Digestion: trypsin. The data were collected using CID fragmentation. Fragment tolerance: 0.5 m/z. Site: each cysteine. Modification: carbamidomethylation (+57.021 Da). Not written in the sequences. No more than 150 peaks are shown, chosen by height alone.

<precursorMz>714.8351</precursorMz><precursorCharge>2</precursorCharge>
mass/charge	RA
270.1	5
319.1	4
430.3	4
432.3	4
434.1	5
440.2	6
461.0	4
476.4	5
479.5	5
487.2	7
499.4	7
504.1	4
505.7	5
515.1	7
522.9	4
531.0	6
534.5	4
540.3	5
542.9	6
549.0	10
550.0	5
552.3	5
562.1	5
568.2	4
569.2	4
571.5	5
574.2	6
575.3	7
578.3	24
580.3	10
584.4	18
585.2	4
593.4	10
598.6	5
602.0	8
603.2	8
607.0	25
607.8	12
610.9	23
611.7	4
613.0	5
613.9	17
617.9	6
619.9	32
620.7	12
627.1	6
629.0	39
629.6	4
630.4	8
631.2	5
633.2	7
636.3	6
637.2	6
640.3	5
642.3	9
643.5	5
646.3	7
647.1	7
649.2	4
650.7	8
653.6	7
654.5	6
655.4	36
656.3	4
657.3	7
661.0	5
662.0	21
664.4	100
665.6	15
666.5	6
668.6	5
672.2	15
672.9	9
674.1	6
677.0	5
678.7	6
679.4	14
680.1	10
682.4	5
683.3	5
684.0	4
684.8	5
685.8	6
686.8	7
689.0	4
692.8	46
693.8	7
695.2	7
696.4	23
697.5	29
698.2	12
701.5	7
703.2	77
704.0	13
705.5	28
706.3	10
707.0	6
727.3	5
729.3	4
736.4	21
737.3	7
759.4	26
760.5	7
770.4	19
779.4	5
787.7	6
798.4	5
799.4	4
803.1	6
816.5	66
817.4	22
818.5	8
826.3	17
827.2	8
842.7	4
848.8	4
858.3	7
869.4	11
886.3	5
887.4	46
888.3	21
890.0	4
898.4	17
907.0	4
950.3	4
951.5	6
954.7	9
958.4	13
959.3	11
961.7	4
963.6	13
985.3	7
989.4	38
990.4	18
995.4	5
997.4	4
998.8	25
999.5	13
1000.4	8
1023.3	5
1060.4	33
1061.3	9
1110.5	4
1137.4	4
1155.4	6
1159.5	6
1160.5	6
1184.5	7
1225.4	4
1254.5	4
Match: VGLVAYNYDDDGK, 90%
Modifications: none
Calculated mass: 1427.6569 Da
Precursor error: -0.9 ppm
Matched intensity: 11%
Bond coverage: 7 of 12
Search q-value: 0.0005
Neutral mass: 1427.656 Da
Order not fixed by the main ion series: V1-L3, N7-Y8, D11-K13
Fragment ions: 270.1 b3, 319.1 y3, 434.1 y4, 440.2 b5, 549.0 y5, 580.3 y10^2, 603.2 b6, 826.3 y7, 827.2 y7+i, 989.4 y8, 990.4 y8+i, 995.4 b9, 1060.4 y9, 1061.3 y9+i, 1110.5 b10, 1159.5 y10